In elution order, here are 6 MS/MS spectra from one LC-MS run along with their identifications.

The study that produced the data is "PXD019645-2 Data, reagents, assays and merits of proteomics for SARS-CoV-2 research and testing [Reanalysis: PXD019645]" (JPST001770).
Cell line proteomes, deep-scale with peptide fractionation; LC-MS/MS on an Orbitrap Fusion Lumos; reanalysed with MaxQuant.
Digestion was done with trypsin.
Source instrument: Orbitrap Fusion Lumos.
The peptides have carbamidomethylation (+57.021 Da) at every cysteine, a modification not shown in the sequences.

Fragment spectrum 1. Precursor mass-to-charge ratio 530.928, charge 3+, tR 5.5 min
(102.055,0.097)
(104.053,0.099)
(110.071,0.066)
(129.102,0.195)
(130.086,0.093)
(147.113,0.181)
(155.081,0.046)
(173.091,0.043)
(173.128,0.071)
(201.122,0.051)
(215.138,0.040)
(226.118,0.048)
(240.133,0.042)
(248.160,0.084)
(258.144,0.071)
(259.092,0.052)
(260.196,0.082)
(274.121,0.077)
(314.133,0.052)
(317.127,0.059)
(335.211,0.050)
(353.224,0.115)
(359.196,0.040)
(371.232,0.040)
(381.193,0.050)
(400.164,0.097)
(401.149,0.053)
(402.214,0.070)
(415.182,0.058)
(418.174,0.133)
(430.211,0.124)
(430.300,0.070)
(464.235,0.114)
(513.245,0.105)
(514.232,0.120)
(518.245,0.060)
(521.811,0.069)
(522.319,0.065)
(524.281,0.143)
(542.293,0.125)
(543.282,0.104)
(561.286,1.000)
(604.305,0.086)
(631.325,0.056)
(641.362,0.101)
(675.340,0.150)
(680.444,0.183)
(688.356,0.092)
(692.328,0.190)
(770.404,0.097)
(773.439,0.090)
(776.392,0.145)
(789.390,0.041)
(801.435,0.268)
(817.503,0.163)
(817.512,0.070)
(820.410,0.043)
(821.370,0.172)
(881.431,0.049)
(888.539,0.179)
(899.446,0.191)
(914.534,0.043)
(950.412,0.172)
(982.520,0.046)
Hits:
1) SKGPATVEEMPSETK | 0.99
Peak assignments: 102.055 is E immonium | 104.053 is M immonium | 129.102 is y1-H2O | 130.086 is y1-NH3 | 147.113 is y1 | 155.081 is internal GP | 173.091 is internal AT | 173.128 is internal TV-CO | 201.122 is internal TV | 226.118 is internal GPA | 248.160 is y2 | 259.092 is internal EE | 314.133 is internal PSE | 359.196 is y3-H2O | 415.182 is internal PSET | 464.235 is y4 | 524.281 is b6-H2O | 542.293 is b6 | 543.282 is y5-H2O | 561.286 is y5 | 641.362 is b7 | 692.328 is y6 | 770.404 is b8 | 821.370 is y7 | 881.431 is b9-H2O | 899.446 is b9 | 950.412 is y8

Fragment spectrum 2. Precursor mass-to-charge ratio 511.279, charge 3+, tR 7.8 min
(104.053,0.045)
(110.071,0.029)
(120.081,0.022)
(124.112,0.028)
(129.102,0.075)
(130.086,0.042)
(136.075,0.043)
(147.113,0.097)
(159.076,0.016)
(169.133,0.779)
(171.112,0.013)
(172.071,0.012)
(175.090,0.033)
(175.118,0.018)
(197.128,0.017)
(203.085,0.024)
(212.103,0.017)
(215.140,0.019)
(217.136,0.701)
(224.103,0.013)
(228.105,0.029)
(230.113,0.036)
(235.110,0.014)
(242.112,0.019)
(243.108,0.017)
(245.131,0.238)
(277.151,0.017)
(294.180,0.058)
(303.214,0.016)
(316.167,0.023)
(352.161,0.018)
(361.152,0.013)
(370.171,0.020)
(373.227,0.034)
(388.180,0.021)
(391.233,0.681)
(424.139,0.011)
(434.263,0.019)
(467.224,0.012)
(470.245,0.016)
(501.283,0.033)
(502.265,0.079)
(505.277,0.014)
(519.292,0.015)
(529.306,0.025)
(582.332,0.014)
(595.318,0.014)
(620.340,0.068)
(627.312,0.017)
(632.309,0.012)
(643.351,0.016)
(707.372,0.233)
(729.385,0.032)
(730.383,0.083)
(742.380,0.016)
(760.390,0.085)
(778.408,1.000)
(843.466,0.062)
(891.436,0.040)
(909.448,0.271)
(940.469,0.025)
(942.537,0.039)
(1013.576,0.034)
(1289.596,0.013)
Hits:
1) IGNAYAVLSNPEKR | 0.90
Peak assignments: 136.075 is Y immonium | 171.112 is b2 | 175.118 is y1 | 303.214 is y2 | 505.277 is p-H2O+++ | 529.306 is y4 | 643.351 is y5 | 730.383 is y6 | 843.466 is y7 | 942.537 is y8 | 1013.576 is y9

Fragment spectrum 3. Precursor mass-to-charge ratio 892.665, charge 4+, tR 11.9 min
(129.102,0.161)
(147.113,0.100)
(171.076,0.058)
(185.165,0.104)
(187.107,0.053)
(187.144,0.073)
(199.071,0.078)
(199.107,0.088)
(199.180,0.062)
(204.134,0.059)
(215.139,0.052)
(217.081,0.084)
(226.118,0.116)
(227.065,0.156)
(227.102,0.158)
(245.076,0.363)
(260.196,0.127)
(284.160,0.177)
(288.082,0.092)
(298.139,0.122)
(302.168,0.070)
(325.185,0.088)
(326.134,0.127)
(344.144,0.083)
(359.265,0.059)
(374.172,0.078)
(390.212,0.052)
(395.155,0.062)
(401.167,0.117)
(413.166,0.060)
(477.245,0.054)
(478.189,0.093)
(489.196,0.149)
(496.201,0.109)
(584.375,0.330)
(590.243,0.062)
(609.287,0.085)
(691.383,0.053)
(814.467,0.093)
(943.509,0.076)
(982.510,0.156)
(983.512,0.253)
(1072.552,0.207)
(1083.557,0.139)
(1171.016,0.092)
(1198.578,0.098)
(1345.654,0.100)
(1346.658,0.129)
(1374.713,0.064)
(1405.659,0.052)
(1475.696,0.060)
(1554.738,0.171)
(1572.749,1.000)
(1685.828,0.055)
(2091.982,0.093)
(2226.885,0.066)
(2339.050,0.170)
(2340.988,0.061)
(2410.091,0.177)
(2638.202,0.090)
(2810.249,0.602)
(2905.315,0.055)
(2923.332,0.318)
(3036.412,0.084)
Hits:
1) EDVSTLIGDDLASCKDETDESSKEETEPQVLK | 0.99
Peak assignments: 129.102 is y1-H2O | 147.113 is y1 | 187.107 is internal VS | 187.144 is internal TL-CO | 199.107 is internal EP-CO | 215.139 is internal TL | 217.081 is a2 | 226.118 is internal PQ | 227.065 is b2-H2O | 227.102 is internal EP | 245.076 is b2 | 260.196 is y2 | 284.160 is internal STL-H2O | 288.082 is internal GDD | 302.168 is internal STL | 325.185 is internal PQV | 326.134 is b3-H2O | 344.144 is b3 | 359.265 is y3 | 401.167 is internal IGDD | 413.166 is b4-H2O | 584.375 is y5 | 814.467 is y7 | 943.509 is y8 | 1072.552 is y9 | 1374.713 is y12 | 2091.982 is y18 | 2339.050 is y20 | 2410.091 is y21 | 2638.202 is y23 | 2810.249 is y25 | 2905.315 is y26-H2O | 2923.332 is y26 | 3036.412 is y27

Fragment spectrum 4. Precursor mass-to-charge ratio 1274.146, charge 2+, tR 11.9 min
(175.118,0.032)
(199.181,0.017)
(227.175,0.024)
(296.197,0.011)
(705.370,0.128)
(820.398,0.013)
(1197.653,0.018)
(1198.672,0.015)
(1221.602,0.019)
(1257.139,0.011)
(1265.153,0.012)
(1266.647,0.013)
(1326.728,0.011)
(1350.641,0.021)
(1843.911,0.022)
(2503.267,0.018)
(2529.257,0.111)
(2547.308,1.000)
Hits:
1) LLISLSQGNRDESTNVDMSLAQR | 0.90
Peak assignments: 175.118 is y1 | 199.181 is a2 | 227.175 is b2 | 705.370 is y6 | 820.398 is y7 | 1197.653 is b11 | 1221.602 is y11 | 1265.153 is p-H2O++ | 1326.728 is b12 | 1350.641 is y12

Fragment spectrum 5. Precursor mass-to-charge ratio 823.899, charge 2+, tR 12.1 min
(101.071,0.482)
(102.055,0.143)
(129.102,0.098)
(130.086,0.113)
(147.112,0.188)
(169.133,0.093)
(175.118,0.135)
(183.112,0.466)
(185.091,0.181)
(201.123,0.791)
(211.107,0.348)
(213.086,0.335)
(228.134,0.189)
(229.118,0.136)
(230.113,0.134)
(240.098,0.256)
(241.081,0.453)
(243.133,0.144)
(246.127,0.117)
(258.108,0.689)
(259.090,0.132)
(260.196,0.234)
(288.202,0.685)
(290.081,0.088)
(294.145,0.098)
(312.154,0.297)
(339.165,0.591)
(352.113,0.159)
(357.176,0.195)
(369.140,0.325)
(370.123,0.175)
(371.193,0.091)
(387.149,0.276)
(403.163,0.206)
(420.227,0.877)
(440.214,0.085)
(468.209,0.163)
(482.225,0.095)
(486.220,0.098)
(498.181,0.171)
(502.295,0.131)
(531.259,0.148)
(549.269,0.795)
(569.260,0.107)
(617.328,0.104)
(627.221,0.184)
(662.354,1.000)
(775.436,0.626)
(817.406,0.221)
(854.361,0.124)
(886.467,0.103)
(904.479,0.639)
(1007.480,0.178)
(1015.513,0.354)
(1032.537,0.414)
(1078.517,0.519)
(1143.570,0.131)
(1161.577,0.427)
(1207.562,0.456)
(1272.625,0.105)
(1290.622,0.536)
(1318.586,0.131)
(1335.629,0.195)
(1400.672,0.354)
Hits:
1) EVQEEQEILECLK | 0.99
Peak assignments: 101.071 is Q immonium | 102.055 is a1 | 129.102 is y1-H2O | 130.086 is y1-NH3 | 147.112 is y1 | 201.123 is a2 | 211.107 is b2-H2O | 228.134 is internal VQ | 229.118 is b2 | 230.113 is internal QE-CO | 240.098 is internal QE-H2O | 241.081 is internal EE-H2O | 243.133 is internal EI | 258.108 is internal QE | 259.090 is internal EE | 260.196 is y2 | 290.081 is internal EC | 339.165 is b3-H2O | 357.176 is b3 | 369.140 is internal QEE-H2O | 371.193 is internal QEI | 387.149 is internal QEE | 403.163 is internal LEC | 420.227 is y3 | 468.209 is b4-H2O | 486.220 is b4 | 531.259 is y4-H2O | 549.269 is y4 | 662.354 is y5 | 775.436 is y6 | 886.467 is y7-H2O | 904.479 is y7 | 1015.513 is y8-NH3 | 1032.537 is y8 | 1143.570 is y9-H2O | 1161.577 is y9 | 1290.622 is y10 | 1400.672 is y11-H2O

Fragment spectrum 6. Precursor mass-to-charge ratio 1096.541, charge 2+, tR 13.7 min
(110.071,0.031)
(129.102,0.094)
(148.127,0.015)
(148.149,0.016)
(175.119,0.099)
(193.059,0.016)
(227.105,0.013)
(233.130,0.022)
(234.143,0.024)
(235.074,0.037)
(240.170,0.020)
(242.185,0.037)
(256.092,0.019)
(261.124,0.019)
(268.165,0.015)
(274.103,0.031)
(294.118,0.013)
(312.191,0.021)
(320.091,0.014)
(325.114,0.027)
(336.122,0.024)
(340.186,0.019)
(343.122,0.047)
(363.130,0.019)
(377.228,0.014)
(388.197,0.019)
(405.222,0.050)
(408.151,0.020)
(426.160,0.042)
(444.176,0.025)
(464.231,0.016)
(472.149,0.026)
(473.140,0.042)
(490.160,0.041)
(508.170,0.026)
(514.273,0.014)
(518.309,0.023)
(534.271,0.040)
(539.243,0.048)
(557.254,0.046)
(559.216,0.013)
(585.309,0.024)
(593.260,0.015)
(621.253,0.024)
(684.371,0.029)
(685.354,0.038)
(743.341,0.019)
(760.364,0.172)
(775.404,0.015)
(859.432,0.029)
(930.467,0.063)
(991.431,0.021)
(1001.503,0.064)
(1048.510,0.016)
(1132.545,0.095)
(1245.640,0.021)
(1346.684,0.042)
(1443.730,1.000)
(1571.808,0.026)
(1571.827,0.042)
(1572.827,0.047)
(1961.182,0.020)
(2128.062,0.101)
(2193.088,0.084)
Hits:
1) GDTSM[+15.9949]LKPTLMAAVPEIMDR | 0.99
Peak assignments: 175.119 is y1 | 233.130 is internal M[+15.9949]L-CO | 235.074 is internal SM[+15.9949] | 242.185 is internal LK | 256.092 is b3-H2O | 261.124 is internal M[+15.9949]L | 268.165 is internal AVP | 274.103 is b3 | 312.191 is internal PTL | 336.122 is internal TSM[+15.9949] | 340.186 is internal PEI | 343.122 is b4-H2O | 490.160 is b5-H2O | 508.170 is b5 | 534.271 is y4 | 557.254 is b6-CH4SO | 585.309 is internal PTLMAA | 593.260 is a6 | 621.253 is b6 | 685.354 is b7-CH4SO | 743.341 is y6-NH3 | 760.364 is y6 | 859.432 is y7 | 930.467 is y8 | 1001.503 is y9 | 1132.545 is y10 | 1245.640 is y11 | 1346.684 is y12 | 1443.730 is y13 | 1571.827 is y14 | 1572.827 is y14 M+1